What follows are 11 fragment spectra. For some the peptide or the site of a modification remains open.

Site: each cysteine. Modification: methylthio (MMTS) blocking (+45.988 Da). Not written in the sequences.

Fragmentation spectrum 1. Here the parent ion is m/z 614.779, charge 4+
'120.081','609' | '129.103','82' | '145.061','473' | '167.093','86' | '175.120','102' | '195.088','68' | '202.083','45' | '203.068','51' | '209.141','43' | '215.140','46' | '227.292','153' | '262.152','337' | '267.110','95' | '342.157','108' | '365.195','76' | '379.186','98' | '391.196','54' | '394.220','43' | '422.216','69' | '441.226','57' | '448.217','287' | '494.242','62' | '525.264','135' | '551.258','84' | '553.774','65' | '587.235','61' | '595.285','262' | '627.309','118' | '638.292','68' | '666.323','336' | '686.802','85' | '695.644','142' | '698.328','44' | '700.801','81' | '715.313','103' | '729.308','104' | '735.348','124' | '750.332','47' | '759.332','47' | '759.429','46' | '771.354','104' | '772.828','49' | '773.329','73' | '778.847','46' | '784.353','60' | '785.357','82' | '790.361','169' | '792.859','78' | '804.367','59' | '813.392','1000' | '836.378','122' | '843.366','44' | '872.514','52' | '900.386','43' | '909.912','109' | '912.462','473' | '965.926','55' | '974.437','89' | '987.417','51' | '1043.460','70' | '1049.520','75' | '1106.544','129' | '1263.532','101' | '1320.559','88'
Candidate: SGGGIHEFSDSQ(+0.98)FGHVFAFGESR
Estimated confidence: fairly high, 95%
Matched peaks: 120.081 [immonium F]; 145.061 [b2]; 167.093 [GH-CO internal]; 175.120 [y1]; 195.088 [GH internal]; 202.083 [b3]; 203.068 [SD internal]; 262.152 [y2]; 267.110 [HE internal]; 342.157 [FGH internal]; 365.195 [GGIH internal]; 391.196 [y3]; 441.226 [FGHV internal]; 448.217 [y4]; 525.264 [y9++]; 553.774 [y10++]; 595.285 [y5]; 627.309 [y11++]; 638.292 [b7]; 666.323 [y6]; 695.644 [y18+++]; 735.348 [y13++]; 771.354 [y21+++]; 772.828 [b15++]; 773.329 [b15++ iso1]; 784.353 [y14-NH3++]; 785.357 [b8]; 790.361 [y22+++]; 792.859 [y14++]; 813.392 [y7]; 836.378 [y15++]; 909.912 [y16++]; 912.462 [y8]; 965.926 [y17-NH3++]; 974.437 [y17++]; 987.417 [b10]; 1049.520 [y9]; 1106.544 [y10]

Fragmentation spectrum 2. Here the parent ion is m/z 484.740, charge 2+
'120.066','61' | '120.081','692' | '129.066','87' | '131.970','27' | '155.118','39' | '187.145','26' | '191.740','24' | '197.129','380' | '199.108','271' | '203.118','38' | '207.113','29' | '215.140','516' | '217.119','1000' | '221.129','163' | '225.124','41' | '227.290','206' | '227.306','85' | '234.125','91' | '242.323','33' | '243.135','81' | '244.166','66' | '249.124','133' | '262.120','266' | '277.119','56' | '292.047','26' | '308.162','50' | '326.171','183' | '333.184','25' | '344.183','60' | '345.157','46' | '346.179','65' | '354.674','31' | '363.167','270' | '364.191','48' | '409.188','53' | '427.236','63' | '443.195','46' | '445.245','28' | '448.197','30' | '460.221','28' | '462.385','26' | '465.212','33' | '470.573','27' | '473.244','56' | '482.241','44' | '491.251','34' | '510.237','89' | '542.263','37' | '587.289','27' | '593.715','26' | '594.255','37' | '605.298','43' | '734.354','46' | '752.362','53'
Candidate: EITFNFPT
Estimated confidence: high, 99%
Matched peaks: 120.066 [y1]; 120.081 [immonium F]; 199.108 [y2-H2O]; 215.140 [a2]; 217.119 [y2]; 221.129 [TF-CO internal]; 225.124 [b2-H2O]; 234.125 [FN-CO internal]; 243.135 [b2]; 249.124 [TF internal]; 262.120 [FN internal]; 326.171 [b3-H2O]; 344.183 [b3]; 345.157 [TFN-H2O internal]; 346.179 [y3-H2O]; 363.167 [TFN internal]; 364.191 [y3]; 409.188 [FNF internal]; 460.221 [y4-H2O]; 473.244 [b4-H2O]; 491.251 [b4]; 510.237 [TFNF internal]; 587.289 [b5-H2O]; 605.298 [b5]; 734.354 [b6-H2O]; 752.362 [b6]

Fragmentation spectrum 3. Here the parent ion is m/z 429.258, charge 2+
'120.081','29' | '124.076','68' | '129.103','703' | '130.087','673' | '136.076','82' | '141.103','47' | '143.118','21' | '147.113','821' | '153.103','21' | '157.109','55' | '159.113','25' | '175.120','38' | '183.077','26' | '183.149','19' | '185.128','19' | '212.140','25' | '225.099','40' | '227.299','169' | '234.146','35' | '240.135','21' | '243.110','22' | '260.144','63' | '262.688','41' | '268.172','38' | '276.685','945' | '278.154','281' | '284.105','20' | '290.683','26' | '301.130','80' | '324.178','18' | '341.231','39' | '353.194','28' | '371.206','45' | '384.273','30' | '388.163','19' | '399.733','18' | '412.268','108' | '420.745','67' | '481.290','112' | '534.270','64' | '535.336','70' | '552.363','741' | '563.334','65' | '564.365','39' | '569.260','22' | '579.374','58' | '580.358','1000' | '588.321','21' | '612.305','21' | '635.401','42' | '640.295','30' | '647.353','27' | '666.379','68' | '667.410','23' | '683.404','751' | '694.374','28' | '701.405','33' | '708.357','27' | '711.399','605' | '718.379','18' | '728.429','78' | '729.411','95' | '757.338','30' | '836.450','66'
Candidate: RLAAS(-18.01)VMK
Estimated confidence: fairly high, 90%
Matched peaks: 129.103 [y1-H2O]; 130.087 [y1-NH3]; 147.113 [y1]; 185.128 [LA internal]; 240.135 [AS(-18.01)V internal]; 260.144 [y2-H2O]; 278.154 [y2]; 290.683 [b6++]; 341.231 [b3]; 384.273 [a4]; 412.268 [b4]; 420.745 [p-NH3++]; 481.290 [b5]; 552.363 [a6]; 563.334 [b6-NH3]; 580.358 [b6]; 588.321 [y6]; 683.404 [a7]; 694.374 [b7-NH3]; 701.405 [y7]; 711.399 [b7]

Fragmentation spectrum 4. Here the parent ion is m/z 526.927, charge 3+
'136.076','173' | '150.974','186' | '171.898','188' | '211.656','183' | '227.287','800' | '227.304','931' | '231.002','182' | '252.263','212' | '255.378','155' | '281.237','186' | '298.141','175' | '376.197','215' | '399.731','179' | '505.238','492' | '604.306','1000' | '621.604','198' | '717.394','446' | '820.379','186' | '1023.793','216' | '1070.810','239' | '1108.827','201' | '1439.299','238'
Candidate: LEDCLQLLVESNR with an M+1 precursor
Estimated confidence: fairly high, 90%
Matched peaks: 376.197 [y3]; 505.238 [y4]; 604.306 [y5]; 717.394 [y6]

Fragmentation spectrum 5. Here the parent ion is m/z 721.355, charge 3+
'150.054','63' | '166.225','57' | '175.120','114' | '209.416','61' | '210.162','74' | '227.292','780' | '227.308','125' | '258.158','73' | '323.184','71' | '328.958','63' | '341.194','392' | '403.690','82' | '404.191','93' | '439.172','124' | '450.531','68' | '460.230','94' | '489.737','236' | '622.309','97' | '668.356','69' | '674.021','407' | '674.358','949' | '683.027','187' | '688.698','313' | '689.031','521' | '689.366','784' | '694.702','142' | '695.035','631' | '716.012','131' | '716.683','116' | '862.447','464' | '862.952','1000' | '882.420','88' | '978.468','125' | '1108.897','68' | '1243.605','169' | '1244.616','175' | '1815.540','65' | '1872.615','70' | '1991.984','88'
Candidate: RTT(+79.97)PNRLPPAPPQSGSSYR
Estimated confidence: fairly high, 90%
Matched peaks: 175.120 [y1]; 258.158 [b2]; 341.194 [b3-H3PO4]; 403.690 [b6++]; 439.172 [b3]; 460.230 [b7++]; 489.737 [y9++]; 622.309 [y12++]; 688.698 [p-H3PO4+++]; 689.031 [p-H3PO4+++ iso1]; 689.366 [p-H3PO4+++ iso2]; 862.447 [y16++]; 978.468 [y9]; 1243.605 [y12]; 1244.616 [y12 iso1]

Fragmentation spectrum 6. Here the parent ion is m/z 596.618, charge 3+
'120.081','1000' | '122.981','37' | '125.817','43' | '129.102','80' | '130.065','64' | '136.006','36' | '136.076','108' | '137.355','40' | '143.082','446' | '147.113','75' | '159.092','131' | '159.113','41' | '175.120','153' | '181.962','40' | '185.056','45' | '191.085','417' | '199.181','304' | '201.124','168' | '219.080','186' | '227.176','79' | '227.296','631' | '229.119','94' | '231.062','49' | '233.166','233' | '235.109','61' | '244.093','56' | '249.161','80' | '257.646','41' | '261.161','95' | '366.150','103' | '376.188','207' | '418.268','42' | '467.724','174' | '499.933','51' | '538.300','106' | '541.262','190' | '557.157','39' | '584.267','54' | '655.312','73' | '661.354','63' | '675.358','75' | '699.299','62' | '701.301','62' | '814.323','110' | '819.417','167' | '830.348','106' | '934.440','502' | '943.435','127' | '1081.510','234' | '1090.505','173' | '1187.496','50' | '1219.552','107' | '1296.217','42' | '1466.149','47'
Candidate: SMFLDLFN(+0.98)GSHSYLR
Estimated confidence: high, 99%
Matched peaks: 120.081 [immonium F]; 136.076 [immonium Y]; 175.120 [y1]; 191.085 [a2]; 201.124 [LD-CO internal]; 219.080 [b2]; 229.119 [LD internal]; 233.166 [FL-CO internal]; 261.161 [FL internal]; 366.150 [b3]; 376.188 [FLD internal]; 467.724 [y8++]; 538.300 [y4]; 541.262 [y9++]; 655.312 [y11++]; 675.358 [y5]; 819.417 [y7]; 934.440 [y8]; 1081.510 [y9]

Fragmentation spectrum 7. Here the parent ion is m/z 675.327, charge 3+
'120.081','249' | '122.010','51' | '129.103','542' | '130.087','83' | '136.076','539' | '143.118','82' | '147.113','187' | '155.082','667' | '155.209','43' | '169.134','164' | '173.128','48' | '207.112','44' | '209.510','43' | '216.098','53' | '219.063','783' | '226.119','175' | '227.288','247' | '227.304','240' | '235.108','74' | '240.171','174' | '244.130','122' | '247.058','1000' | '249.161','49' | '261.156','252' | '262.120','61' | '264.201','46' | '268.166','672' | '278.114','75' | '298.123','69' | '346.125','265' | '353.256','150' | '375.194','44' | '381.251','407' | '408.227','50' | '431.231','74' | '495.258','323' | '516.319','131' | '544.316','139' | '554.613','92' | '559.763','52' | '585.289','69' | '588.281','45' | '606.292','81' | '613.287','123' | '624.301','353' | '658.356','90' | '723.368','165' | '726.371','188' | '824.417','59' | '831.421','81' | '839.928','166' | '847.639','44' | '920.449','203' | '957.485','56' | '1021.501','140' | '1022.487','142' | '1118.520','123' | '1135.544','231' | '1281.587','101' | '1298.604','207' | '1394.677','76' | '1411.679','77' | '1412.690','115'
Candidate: CPVPGILYNT(-18.01)NTVESFNK
Estimated confidence: low, 45%
Not ruled out: CPVPGILYNTNT(-18.01)VESFNK, very low, 35%
Positional isomers that this scan does not fully resolve.
Matched peaks (best match): 120.081 [immonium F]; 122.010 [a1]; 129.103 [y1-H2O]; 130.087 [y1-NH3]; 136.076 [immonium Y]; 147.113 [y1]; 155.082 [PG internal]; 207.112 [SF-CO internal]; 216.098 [NT internal]; 219.063 [a2]; 235.108 [SF internal]; 244.130 [y2-NH3]; 247.058 [b2]; 261.156 [y2]; 262.120 [FN internal]; 268.166 [PGI internal]; 278.114 [YN internal]; 346.125 [b3]; 381.251 [PGIL internal]; 408.227 [y3]; 495.258 [y4]; 544.316 [PGILY internal]; 559.763 [y10-NH3++]; 585.289 [a6]; 606.292 [y5-H2O]; 613.287 [b6]; 624.301 [y5]; 658.356 [PGILYN internal]; 723.368 [y6]; 726.371 [b7]; 824.417 [y7]; 831.421 [y15-NH3++]; 839.928 [y15++]; 920.449 [y8-H2O]; 1021.501 [y9]; 1118.520 [y10-NH3]; 1135.544 [y10]; 1281.587 [y11-NH3]; 1298.604 [y11]; 1411.679 [y12]; 1412.690 [y12 iso1]

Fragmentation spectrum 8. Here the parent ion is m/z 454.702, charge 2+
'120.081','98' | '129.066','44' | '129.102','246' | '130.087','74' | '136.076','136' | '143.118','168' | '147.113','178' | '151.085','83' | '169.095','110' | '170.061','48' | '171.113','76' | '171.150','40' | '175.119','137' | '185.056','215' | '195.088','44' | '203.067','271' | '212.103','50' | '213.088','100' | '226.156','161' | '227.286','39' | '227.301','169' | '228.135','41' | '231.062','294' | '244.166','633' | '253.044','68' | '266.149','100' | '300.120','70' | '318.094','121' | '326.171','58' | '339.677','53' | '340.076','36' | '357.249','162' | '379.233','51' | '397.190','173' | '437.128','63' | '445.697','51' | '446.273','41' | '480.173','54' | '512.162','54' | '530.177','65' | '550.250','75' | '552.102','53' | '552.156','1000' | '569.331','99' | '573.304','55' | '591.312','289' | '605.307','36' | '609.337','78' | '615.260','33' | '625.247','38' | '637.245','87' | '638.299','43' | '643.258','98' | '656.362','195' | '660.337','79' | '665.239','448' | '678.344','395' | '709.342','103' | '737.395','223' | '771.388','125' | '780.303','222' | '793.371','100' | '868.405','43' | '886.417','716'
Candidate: no peptide assigned

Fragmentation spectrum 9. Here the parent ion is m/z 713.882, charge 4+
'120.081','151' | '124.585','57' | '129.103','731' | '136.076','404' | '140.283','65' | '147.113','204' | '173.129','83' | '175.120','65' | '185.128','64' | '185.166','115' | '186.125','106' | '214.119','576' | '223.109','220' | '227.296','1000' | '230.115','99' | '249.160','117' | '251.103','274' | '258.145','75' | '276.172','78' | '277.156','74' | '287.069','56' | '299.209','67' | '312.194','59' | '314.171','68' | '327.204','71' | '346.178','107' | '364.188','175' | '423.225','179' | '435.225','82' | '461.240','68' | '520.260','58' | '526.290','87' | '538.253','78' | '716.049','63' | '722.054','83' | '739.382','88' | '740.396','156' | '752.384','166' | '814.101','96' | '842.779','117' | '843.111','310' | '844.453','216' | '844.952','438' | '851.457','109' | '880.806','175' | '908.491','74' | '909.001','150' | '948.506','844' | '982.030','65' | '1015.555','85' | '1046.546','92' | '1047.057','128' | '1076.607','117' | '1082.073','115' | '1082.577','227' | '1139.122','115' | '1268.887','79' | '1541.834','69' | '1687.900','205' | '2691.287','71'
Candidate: GGVLSYLAEFKPLGDTQKPVTLDFEK
Estimated confidence: high, 99%
Matched peaks: 120.081 [immonium F]; 129.103 [y1-H2O]; 136.076 [immonium Y]; 147.113 [y1]; 186.125 [a3]; 214.119 [b3]; 258.145 [y2-H2O]; 299.209 [a4]; 314.171 [LAE internal]; 327.204 [b4]; 346.178 [LSY-H2O internal]; 364.188 [LSY internal]; 423.225 [y3]; 435.225 [SYLA internal]; 461.240 [LAEF internal]; 526.290 [PVTLD internal]; 538.253 [y4]; 739.382 [y13++]; 752.384 [y6]; 842.779 [y22+++]; 843.111 [y22+++ iso1]; 844.453 [y15++]; 844.952 [y15++ iso1]; 851.457 [y7]; 908.491 [y16++]; 948.506 [y8]; 982.030 [y17++]; 1046.546 [y18++]; 1076.607 [y9]; 1082.073 [y19++]; 1082.577 [y19++ iso1]; 1687.900 [y15]

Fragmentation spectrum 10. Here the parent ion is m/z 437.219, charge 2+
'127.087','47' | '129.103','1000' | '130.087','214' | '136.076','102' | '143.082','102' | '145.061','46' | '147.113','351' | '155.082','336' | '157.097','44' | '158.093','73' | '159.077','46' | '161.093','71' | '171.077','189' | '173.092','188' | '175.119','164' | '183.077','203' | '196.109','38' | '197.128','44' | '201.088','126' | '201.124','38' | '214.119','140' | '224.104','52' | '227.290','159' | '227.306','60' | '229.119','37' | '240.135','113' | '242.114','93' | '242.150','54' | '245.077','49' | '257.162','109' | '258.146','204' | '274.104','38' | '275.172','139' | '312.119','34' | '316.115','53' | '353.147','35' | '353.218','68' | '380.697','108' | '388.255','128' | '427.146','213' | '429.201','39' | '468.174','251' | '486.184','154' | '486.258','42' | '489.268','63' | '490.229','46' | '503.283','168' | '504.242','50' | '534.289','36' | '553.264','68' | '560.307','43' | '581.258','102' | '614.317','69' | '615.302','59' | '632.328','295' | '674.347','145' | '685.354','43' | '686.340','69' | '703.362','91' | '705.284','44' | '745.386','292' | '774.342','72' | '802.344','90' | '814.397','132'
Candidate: ST(-18.01)AEDLQK
Estimated confidence: low, 55%
Not ruled out: S(-18.01)TAEDLQK, very low, 35%
Positional isomers that this scan does not fully resolve.
Matched peaks (best match): 129.103 [y1-H2O]; 130.087 [y1-NH3]; 143.082 [a2]; 147.113 [y1]; 171.077 [b2]; 214.119 [a3]; 224.104 [b3-H2O]; 242.114 [b3]; 257.162 [y2-H2O]; 258.146 [y2-NH3]; 275.172 [y2]; 316.115 [AED internal]; 353.147 [b4-H2O]; 388.255 [y3]; 429.201 [AEDL internal]; 468.174 [b5-H2O]; 486.184 [b5]; 486.258 [y4-NH3]; 503.283 [y4]; 581.258 [b6-H2O]; 614.317 [y5-H2O]; 615.302 [y5-NH3]; 632.328 [y5]; 685.354 [y6-H2O]; 686.340 [y6-NH3]; 703.362 [y6]

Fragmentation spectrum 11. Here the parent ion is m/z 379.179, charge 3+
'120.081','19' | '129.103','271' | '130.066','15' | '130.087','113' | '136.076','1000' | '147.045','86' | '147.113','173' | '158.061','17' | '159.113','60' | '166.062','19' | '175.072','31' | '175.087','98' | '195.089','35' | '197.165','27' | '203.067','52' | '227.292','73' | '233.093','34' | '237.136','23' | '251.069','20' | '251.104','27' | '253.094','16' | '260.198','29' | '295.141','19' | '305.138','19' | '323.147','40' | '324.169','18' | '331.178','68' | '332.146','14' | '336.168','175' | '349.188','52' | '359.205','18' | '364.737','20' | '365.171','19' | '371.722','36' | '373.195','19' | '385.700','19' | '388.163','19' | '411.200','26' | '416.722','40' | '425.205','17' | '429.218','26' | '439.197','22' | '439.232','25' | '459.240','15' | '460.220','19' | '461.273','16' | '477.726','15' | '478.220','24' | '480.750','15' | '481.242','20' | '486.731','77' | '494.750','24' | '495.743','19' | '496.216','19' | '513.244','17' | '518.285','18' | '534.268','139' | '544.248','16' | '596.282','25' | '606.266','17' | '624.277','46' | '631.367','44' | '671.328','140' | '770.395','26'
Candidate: YDSVHGQW(+15.99)K
Estimated confidence: fairly high, 90%
Matched peaks: 129.103 [y1-H2O]; 130.087 [y1-NH3]; 136.076 [immonium Y]; 147.113 [y1]; 175.072 [DS-CO internal]; 195.089 [HG internal]; 203.067 [DS internal]; 237.136 [VH internal]; 251.104 [a2]; 323.147 [HGQ internal]; 324.169 [SVH internal]; 331.178 [y2-H2O]; 336.168 [y5++]; 349.188 [y2]; 385.700 [y6++]; 388.163 [GQW(+15.99) internal]; 429.218 [y7++]; 439.197 [DSVH internal]; 459.240 [y3-H2O]; 460.220 [y3-NH3]; 477.726 [y8-H2O++]; 478.220 [y8-NH3++]; 486.731 [y8++]; 534.268 [y4]; 671.328 [y5]; 770.395 [y6]

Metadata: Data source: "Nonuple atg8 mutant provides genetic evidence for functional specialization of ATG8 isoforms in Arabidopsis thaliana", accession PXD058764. Sample species: Arabidopsis thaliana. The study tests whether the nine ATG8 isoforms of Arabidopsis thaliana have specialised functions, using a nonuple atg8 mutant complemented with single isoforms. Proximity labelling proteomics (TurboID fused to ATG8A or ATG8H, with TurboID alone as control) in seedlings under nitrogen starvation or control medium identifies isoform-specific interactors. The proteins were cleaved with trypsin. Tandem mass spectra were obtained on Orbitrap Exploris 480 by means of HCD fragmentation.